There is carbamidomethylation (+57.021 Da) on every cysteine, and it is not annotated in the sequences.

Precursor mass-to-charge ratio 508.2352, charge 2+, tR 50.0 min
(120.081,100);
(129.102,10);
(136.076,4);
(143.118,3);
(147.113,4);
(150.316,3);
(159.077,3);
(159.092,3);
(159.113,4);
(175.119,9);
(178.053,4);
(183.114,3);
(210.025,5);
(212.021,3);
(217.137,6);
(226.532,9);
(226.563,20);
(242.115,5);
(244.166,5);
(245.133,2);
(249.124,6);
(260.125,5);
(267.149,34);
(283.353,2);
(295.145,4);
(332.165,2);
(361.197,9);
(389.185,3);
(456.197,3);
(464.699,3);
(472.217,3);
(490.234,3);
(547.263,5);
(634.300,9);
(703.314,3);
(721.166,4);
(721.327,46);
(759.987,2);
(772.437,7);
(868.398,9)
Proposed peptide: FFSSGEWR
Assignment confidence: high, 99%
Alternatives: none
PTMs: none
Elemental formula: C48H62N12O13
Mass error: -0.1 ppm
Intensity explained: 63%
Backbone bonds with an ion: 6 of 7
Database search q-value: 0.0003
Observed mass: 1014.456 Da
Residues the ladder does not order: G5-E6
Annotation: 120.081 immonium F; 721.327 y6+; 267.149 a2+; 868.398 y7+; 175.119 y1+; 634.300 y5+; 361.197 y2+; 547.263 y4+; 295.145 b2+; 159.092 immonium W; 703.314 y6-H2O+

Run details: The sample was prepared from Fomitopsis pinicola. Peptides were produced with trypsin as the protease. Which instrument? Orbitrap Exploris 480.